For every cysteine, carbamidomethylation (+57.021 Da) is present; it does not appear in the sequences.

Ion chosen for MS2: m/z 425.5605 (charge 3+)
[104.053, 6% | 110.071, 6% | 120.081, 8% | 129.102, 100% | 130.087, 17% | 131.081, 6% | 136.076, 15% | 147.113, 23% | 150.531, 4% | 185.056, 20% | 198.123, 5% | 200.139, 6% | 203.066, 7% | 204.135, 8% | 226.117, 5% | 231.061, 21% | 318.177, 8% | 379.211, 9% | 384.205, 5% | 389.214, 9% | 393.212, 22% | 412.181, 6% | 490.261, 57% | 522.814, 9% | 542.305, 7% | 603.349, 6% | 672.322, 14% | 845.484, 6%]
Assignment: DDAKNKLTANGK
Est. probability: 0.99
Precursor error: -2.3 ppm; Backbone bonds with an ion: 8 of 11; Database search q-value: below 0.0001; Taxon: Nasonia vitripennis; Order taken from the database: A3-K4, N5-K6
Annotation: 129.102 = y1-H2O | 130.087 = y1-NH3 | 147.113 = y1 | 200.139 = internal AK | 203.066 = a2 | 204.135 = y2 | 231.061 = b2 | 318.177 = y3 | 384.205 = b7-H2O++ | 389.214 = y4 | 393.212 = b7++ | 412.181 = b4-H2O | 490.261 = y5 | 522.814 = y10++ | 603.349 = y6 | 845.484 = y8

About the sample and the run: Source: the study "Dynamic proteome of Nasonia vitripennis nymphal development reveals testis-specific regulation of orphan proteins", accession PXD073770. The sample is from Nasonia vitripennis. Digest: trypsin. Run on Q Exactive HF.